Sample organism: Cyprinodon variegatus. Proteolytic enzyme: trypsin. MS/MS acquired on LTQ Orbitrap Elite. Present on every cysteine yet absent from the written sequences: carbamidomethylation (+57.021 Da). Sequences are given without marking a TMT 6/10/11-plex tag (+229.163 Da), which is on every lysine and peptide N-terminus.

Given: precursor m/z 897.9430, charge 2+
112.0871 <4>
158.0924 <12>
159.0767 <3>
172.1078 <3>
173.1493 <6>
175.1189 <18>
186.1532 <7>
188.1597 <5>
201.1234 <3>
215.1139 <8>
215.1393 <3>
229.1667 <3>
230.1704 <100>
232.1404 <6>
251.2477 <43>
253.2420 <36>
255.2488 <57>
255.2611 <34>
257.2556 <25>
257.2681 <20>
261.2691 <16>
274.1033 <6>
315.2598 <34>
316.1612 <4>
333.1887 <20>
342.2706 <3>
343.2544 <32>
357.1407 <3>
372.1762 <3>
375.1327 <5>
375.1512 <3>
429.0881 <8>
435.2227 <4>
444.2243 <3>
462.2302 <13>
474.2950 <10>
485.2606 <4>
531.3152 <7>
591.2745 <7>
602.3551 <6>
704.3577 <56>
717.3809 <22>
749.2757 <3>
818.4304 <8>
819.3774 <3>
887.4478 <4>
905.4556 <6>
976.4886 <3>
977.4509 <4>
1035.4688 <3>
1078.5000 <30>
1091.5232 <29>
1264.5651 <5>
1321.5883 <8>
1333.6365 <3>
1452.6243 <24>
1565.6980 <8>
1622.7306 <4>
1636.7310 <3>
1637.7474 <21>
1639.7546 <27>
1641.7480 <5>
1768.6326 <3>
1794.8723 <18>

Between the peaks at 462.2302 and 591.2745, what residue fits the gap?
The gap is 129.0443, which matches glutamate (E), residue mass 129.0426.

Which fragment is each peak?
175.12 → y1
232.14 → y2
333.19 → y3
462.23 → y4
591.27 → y5
704.36 → y6
819.38 → y7
977.45 → y9
1078.50 → y10
1264.57 → y12
1321.59 → y13
1452.62 → y14
343.25 → b1
474.30 → b2
531.32 → b3
602.36 → b4
717.38 → b5
818.43 → b6
905.46 → b7
976.49 → b8
1091.52 → b9
1333.64 → b11
158.09 → y1-NH3
215.11 → y2-NH3
316.16 → y3-NH3
444.22 → y4-H2O
887.45 → b7-H2O
315.26 → a1
1794.87 → prec
159.08 → int SA
274.10 → int SAD
372.18 → int LEE
375.13 → int MGAD
375.15 → int ADTS
112.09 → imm R-NH3
230.17 → tag ion

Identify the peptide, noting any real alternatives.
1) IMGADTSADLEETGR (prob. 99%)

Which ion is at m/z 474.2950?
The ion b2 gives the peak at m/z 474.2950; it corresponds to the first 2 residues (IM), charge 1+.